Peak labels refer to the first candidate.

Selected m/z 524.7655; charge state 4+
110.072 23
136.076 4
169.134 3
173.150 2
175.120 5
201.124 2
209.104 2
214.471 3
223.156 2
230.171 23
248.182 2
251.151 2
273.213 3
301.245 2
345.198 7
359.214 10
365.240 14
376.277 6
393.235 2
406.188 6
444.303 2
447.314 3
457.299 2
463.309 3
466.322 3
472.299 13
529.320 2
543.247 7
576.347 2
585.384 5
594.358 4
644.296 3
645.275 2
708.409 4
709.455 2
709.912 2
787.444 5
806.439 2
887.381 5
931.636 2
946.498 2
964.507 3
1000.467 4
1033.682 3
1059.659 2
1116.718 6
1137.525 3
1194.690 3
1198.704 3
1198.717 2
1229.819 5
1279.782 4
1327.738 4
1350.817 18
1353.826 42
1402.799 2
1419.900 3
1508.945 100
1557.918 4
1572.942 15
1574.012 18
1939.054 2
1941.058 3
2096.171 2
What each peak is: 175.120 [y1+ +R]; 406.188 [y3+ +C(+57.02)A]; 543.247 [y4+ +H]; 644.296 [y5+ +T]; 887.381 [y7+ +NE]; 1000.467 [y8+ +L]; 1137.525 [y9+ +H]; 359.214 [b1+ +(+229.16)-E]; 472.299 [b2+ +L]; 585.384 [b3+ +L]; 787.444 [b5+ +SD]; 444.303 [a2+]; 110.072 [imm. H]; 230.171 [tag ion]
Ranked matches:
#1 (+229.16)-ELLSDTAHLNETHC(+57.02)AR, 0.99
Modifications: a TMT 6/10/11-plex tag on the N-terminus and carbamidomethylation on C14
Monoisotopic mass: 2095.0319 Da
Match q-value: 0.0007
Species: Homo sapiens
Measured neutral mass: 2095.033 Da
Residues whose order the peaks leave open: S4-D5, T6-A7, N10-E11, C14-A15

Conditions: The sample derives from Homo sapiens. Sample conditions: strain: iPSC line with NKX2-1 GFP and SFTPC tdTomato reporters; material: iPSC-derived alveolar epithelial type 2 cells; genotype: doxycycline-inducible KRAS G12D in AAVS1; extract: whole proteome; tmt mix: doxycycline vs vehicle. Enzyme used for proteolysis: trypsin. Instrument | Q Exactive HF-X. The peak lists were processed by MaxQuant, which moves fragments of known charge to their 1+ m/z.